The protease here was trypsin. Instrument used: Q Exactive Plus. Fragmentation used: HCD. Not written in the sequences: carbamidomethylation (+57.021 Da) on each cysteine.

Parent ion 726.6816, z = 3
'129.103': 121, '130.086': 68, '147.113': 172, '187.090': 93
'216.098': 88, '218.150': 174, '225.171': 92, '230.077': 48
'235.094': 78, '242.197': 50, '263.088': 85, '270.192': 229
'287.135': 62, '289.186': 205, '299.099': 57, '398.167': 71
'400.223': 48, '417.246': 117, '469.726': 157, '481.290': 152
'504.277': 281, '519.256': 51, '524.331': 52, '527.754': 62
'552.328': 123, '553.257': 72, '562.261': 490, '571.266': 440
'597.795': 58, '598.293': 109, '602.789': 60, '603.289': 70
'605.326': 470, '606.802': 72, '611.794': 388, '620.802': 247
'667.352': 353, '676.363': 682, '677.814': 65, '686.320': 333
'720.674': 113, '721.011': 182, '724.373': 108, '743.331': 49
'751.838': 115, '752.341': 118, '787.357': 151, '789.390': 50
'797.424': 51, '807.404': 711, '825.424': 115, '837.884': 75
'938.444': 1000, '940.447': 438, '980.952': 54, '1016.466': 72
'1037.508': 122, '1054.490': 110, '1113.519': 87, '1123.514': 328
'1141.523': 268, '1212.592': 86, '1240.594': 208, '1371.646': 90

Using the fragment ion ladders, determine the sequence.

From precursor m/z 726.6816 and charge 3+, the neutral mass comes to 2177.023 Da.

Reading from the C-terminal end, the y series starts at water plus a proton (19.018):
y1 147.113: +128.095 = K
y2 218.150: +71.037 = A
y3 289.186: +71.036 = A
y4 417.246: +128.060 = Q
y5 504.277: +87.031 = S
y6 605.326: +101.049 = T
y7 676.363: +71.037 = A
y8 807.404: +131.041 = M
y9 938.444: +131.040 = M
y10 1037.508: +99.064 = V
Subtracting the last y ion from MH+: 1140.52 = a gap, not read here

b fragments, read from the N-terminus, starting with one proton (1.007):
b2 270.192: +269.185 = a gap that fits L/I + R (order open)
b4 481.290: +211.098 = a gap that fits N + P (order open)
b5 552.328: +71.038 = A
b6 667.352: +115.024 = D
b7 724.373: +57.021 = G
b8 825.424: +101.051 = T
b9 940.447: +115.023 = D
b10 1054.490: +114.043 = N
b11 1141.523: +87.033 = S
b12 1240.594: +99.071 = V

Result: [gap 269.185][gap 211.098]ADGTDNSVMMATSQAAK, incomplete where a mass is shown.

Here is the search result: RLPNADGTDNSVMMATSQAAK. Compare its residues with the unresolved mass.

Gap 269.185 -> RL (269.185)
Gap 211.098 -> PN (211.096)
The whole peptide comes to 2177.021 Da, against 2177.023 measured.

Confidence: 0.99
Ions assigned:
| m/z | ion |
|---|---|
| 129.103 | y1-H2O |
| 130.086 | y1-NH3 |
| 147.113 | y1 |
| 216.098 | SQ internal |
| 218.150 | y2 |
| 230.077 | DN internal |
| 235.094 | MM-CO internal |
| 242.197 | a2 |
| 263.088 | MM internal |
| 270.192 | b2 |
| 287.135 | SQA internal |
| 289.186 | y3 |
| 398.167 | PNAD internal |
| 400.223 | y4-NH3 |
| 417.246 | y4 |
| 469.726 | y9++ |
| 481.290 | b4 |
| 504.277 | y5 |
| 519.256 | y10++ |
| 524.331 | a5 |
| 527.754 | b10++ |
| 552.328 | b5 |
| 562.261 | b11-H2O++ |
| 571.266 | b11++ |
| 605.326 | y6 |
| 611.794 | b12-H2O++ |
| 620.802 | b12++ |
| 667.352 | b6 |
| 676.363 | y7 |
| 686.320 | b13++ |
| 720.674 | precursor-H2O+++ |
| 721.011 | precursor-NH3+++ |
| 724.373 | b7 |
| 743.331 | b14-NH3++ |
| 751.838 | b14++ |
| 752.341 | b14++ isotope |
| 787.357 | b15++ |
| 789.390 | y8-H2O |
| 797.424 | a8 |
| 807.404 | y8 |
| 825.424 | b8 |
| 837.884 | b16++ |
| 938.444 | y9 |
| 940.447 | b9 |
| 980.952 | b19++ |
| 1016.466 | b20++ |
| 1037.508 | y10 |
| 1054.490 | b10 |
| 1123.514 | b11-H2O |
| 1141.523 | b11 |
| 1212.592 | a12 |
| 1240.594 | b12 |